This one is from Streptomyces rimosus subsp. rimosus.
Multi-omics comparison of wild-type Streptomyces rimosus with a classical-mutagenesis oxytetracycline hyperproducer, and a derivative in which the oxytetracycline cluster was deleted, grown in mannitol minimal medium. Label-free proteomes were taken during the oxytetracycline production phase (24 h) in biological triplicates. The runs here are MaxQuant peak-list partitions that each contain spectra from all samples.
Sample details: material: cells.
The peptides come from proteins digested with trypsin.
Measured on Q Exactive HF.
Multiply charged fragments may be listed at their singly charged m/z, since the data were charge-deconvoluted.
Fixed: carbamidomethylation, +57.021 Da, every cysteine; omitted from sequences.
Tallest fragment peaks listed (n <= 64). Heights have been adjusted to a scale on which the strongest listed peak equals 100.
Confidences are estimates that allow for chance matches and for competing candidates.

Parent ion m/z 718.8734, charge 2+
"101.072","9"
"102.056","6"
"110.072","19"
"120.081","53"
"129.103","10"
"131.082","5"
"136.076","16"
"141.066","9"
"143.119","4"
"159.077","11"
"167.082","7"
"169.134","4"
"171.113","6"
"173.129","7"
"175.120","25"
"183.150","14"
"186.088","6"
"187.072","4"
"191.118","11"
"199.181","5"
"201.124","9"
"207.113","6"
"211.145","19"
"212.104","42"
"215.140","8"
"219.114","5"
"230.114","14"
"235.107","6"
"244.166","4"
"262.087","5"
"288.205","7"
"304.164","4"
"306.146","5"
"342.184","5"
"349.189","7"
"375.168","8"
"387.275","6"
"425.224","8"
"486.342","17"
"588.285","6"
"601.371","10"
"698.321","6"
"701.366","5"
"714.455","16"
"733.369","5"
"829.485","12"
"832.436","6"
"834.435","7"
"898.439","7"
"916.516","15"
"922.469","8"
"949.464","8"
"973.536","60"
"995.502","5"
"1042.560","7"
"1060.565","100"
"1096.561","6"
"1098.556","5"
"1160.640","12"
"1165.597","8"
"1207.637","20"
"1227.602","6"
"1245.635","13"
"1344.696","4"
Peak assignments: {"175.120": "y(1) +R", "288.205": "y(2) +L", "387.275": "y(3) +V", "486.342": "y(4) +V", "601.371": "y(5) +D", "714.455": "y(6) +L", "829.485": "y(7) +D", "916.516": "y(8) +S", "973.536": "y(9) +G", "1060.565": "y(10) +S", "1207.637": "y(11) +F", "159.077": "b(2) +AS", "230.114": "b(3) +A", "1042.560": "y(10)-H2O", "141.066": "b(2)-H2O", "212.104": "b(3)-H2O", "131.082": "a(2)", "191.118": "int(AF-CO)", "207.113": "int(FS-CO)", "219.114": "int(AF)", "235.107": "int(FS)", "306.146": "int(SAF)", "120.081": "immonium F"}
ID: ASAFSGSDLDVVLR - very strong
Modified residues: none | Molecular formula: C62H101N17O22 | Precursor mass error: +1.1 ppm | Bond coverage: 12 of 13 | Protein: Isochorismatase family protein YecD (yecD2, A0ABY3Z5L4) | Protein positions: 99-112 | Taxon: Streptomyces rimosus